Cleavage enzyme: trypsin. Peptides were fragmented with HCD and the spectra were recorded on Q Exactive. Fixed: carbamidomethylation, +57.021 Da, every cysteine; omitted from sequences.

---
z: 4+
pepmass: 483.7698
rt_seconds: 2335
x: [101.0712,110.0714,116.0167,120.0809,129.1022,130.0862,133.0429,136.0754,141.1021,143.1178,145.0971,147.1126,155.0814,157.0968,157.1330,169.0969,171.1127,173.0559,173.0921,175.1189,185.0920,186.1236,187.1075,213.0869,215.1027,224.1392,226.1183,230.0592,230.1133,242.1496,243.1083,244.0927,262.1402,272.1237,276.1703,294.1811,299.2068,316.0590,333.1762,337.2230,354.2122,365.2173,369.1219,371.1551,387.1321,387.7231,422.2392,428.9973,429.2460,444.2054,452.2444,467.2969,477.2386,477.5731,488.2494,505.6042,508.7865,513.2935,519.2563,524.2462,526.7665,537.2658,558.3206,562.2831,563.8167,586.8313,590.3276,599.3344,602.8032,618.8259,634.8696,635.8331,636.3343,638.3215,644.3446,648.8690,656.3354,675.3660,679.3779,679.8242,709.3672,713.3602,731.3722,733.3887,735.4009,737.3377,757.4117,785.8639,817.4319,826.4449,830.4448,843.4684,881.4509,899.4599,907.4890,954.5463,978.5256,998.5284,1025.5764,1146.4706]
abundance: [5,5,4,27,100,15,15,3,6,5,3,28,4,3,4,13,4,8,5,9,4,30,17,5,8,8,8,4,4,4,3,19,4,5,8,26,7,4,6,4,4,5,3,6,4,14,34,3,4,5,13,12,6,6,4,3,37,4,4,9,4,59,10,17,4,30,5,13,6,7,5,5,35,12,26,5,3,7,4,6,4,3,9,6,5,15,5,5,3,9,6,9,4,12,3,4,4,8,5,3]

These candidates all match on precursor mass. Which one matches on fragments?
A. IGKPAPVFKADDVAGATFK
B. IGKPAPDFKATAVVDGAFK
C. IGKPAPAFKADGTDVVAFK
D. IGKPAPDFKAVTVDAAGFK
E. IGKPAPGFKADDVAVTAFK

B, i.e. IGKPAPDFKATAVVDGAFK. A count of matched b and y ions gives 8 for A, 22 for B, 8 for C, 15 for D and 8 for E.

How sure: secure
Peak annotations:
imm(F)	120.0809
y1-18	129.1022
y1-17	130.0862
b3-18^2	141.1021
a2	143.1178
y1	147.1126
b2	171.1127
internal-DGA	244.0927
internal-VDG	272.1237
y2-18	276.1703
y2	294.1811
b3	299.2068
internal-GKPA	354.2122
y3	365.2173
y4	422.2392
b5	467.2969
internal-PDFK	488.2494
b10^2	513.2935
y5-18	519.2563
y5	537.2658
b11^2	563.8167
b12-18^2	590.3276
b12^2	599.3344
y6	636.3343
b13^2	648.8690
internal-PAPDFK	656.3354
b7	679.3779
y14^2	733.3887
y7	735.4009
y16^2	817.4319
b8	826.4449
y9	907.4890
b9	954.5463
y10	978.5256
b10	1025.5764